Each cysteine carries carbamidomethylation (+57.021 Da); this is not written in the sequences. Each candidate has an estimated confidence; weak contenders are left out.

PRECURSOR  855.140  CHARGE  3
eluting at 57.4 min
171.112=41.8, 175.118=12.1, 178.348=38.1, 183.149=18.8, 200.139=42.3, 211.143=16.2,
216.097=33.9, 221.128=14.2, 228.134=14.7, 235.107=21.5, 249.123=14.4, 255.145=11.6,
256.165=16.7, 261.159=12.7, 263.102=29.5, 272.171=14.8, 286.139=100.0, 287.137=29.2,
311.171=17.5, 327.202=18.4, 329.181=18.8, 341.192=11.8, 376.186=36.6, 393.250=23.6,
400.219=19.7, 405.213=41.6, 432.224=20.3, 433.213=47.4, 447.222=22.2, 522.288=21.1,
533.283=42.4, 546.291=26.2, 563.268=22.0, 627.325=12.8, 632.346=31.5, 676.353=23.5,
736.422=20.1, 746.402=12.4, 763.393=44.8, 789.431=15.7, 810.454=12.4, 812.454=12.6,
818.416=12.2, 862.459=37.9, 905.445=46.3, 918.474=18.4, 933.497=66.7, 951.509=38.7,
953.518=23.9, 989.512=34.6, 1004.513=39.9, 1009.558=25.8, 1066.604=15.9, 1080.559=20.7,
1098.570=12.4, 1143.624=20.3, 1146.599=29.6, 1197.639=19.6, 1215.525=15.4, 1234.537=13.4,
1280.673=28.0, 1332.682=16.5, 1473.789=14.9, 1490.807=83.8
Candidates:
* AVDFIISQAKPLSLESQTIEFVK | 0.99
Formula: C118H191N27O36
Calculated monoisotopic mass: 2562.3945 Da
Cleavages seen: 12 of 22
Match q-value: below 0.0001
Measured neutral mass: 2562.398 Da
Fragment ions:
- b3, 286.14
- y13, 1490.81
- y8-H2O, 933.50
- b4, 433.21
- b2, 171.11
- a4, 405.21
- y8, 951.51
- internal DFI, 376.19
- y11, 1280.67
- b5, 546.29
- y18 2+, 1009.56
- y3, 393.25
- y4, 522.29
- y9, 1080.56
- y6, 736.42
- internal ISQA, 400.22
- internal ISQ, 329.18
- internal ISQ-H2O, 311.17
- y13-NH3, 1473.79
- b7, 746.40
Probably co-isolated: GVVATTDAVEGCTGVNVAVMVGGFPR, 3+, precursor 855.09. Ions: y1 175.12, b3 256.17, y2 272.17, b4 327.20, y5 533.28, y6 632.35, y7 763.39, y8 862.46, y11 1146.60

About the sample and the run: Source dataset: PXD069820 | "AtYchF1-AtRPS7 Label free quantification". Taxon: Arabidopsis thaliana. Sample conditions: material: whole seedlings; time: 11 days old. Proteolysis was carried out with trypsin. The fragmentation method was HCD, and the measurements were made on Orbitrap Fusion Lumos.